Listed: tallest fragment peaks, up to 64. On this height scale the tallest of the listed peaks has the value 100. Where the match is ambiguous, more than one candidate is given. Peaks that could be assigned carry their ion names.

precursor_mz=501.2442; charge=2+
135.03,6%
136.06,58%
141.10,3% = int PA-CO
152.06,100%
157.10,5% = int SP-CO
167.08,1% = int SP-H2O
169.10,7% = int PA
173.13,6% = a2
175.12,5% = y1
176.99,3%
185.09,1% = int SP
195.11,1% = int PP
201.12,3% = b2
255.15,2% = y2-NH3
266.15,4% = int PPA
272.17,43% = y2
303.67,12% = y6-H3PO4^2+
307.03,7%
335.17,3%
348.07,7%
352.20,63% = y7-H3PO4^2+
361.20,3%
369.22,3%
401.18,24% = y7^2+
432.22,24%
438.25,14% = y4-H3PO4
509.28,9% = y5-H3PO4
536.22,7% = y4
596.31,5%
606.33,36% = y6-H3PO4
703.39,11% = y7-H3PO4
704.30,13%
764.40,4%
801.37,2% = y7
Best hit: ISPPAPS(+79.97)PR (99%)
Molecular formula: C41H69N12O15P
Theoretical neutral mass: 1000.4743 Da
Precursor error: -0.4 ppm
Intensity explained: 52%
Backbone bonds with an ion: 4 of 8
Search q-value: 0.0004
Protein: Proliferation marker protein Ki-67 (MKI67, P46013)
Residues whose order the peaks leave open: I1-S2, P3-A5, P6-S7

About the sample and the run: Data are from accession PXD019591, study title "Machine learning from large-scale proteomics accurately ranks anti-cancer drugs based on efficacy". Sample species: Homo sapiens. Urea lysis, trypsin digestion, Oasis HLB desalting, TiO2 phosphopeptide enrichment; LC-MS/MS on Dionex UltiMate 3000 with Q Exactive Plus, 60 min gradient, data-dependent HCD acquisition. The sample: material: cancer cell line. Enzymatic digestion was performed using trypsin. Spectra from Q Exactive Plus.